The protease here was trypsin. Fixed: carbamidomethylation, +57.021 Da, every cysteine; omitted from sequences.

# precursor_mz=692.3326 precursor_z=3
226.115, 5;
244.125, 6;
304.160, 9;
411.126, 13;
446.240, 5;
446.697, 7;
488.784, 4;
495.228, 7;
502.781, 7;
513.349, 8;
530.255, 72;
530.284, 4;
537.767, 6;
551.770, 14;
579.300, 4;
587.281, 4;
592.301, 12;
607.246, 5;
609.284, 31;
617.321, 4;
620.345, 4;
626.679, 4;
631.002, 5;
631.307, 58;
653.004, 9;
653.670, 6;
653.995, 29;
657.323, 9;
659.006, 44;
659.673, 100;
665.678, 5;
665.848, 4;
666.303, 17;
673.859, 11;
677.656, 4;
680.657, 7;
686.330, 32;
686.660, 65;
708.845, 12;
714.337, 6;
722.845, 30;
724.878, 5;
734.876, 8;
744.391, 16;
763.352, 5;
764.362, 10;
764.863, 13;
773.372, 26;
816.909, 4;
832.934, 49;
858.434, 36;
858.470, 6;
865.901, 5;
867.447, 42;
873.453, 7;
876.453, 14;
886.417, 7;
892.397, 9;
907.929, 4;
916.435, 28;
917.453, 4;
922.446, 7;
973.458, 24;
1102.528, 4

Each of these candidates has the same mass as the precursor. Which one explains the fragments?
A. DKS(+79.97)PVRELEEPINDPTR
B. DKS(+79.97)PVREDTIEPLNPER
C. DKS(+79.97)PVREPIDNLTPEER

Answer: C

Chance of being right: 0.99
Matched peaks:
ion	m/z
y2	304.160
y4	530.255
y5	631.307
y6	744.391
y7	858.434
y8	973.458
y10++	592.301
y12++	734.876
y14++	832.934
y15++	916.435
b2	244.125
b3	411.126
b5	607.246
b6	763.352
b7	892.397
b7++	446.697
b8++	495.228
b9	1102.528
b9++	551.770
b10++	609.284
b11++	666.303
b12++	722.845
b13++	773.372
b15++	886.417
y15-H3PO4++	867.447
y15-NH3++	907.929
b2-H2O	226.115
b8-H3PO4++	446.240
b9-H3PO4++	502.781
b11-H3PO4++	617.321
b12-H3PO4++	673.859
b12-NH3++	714.337
b13-H2O++	764.362
b13-NH3++	764.863
precursor-H3PO4+++	659.673
precursor-H2O+++	686.330
precursor-NH3+++	686.660